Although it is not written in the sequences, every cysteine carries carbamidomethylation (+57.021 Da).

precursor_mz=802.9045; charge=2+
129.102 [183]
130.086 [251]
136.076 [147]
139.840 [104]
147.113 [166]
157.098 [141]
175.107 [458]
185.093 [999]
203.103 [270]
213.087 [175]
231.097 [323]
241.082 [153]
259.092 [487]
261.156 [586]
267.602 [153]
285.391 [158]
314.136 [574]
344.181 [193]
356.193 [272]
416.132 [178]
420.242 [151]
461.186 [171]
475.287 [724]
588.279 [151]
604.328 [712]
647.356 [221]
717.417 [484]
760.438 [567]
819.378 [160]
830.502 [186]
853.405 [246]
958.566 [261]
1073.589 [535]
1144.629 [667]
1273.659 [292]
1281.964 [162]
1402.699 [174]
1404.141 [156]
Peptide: TTEEADQLLETLNK
Conf.: secure, 99%
Mods: none; Calculated mass: 1603.7941 Da; Matched intensity: 75%; Order not fixed by the main ion series: T11-L12
Marked peaks:
| m/z | ion |
|---|---|
| 129.102 | y1-H2O+ |
| 130.086 | y1-NH3+ |
| 147.113 | y1+ |
| 175.107 | a2+ |
| 185.093 | b2-H2O+ |
| 203.103 | b2+ |
| 213.087 | int. TE-H2O |
| 231.097 | int. TE |
| 241.082 | int. EE-H2O |
| 259.092 | int. EE |
| 261.156 | y2+ |
| 314.136 | b3-H2O+ |
| 344.181 | int. LET |
| 461.186 | b4+ |
| 475.287 | y4+ |
| 604.328 | y5+ |
| 717.417 | y6+ |
| 830.502 | y7+ |
| 958.566 | y8+ |
| 1073.589 | y9+ |
| 1144.629 | y10+ |
| 1273.659 | y11+ |
| 1402.699 | y12+ |

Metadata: The study covers Spodoptera frugiperda and Trichoplusia ni. Protein cleavage by trypsin. Fragment peaks have been charge-reduced to 1+ wherever their charge could be determined.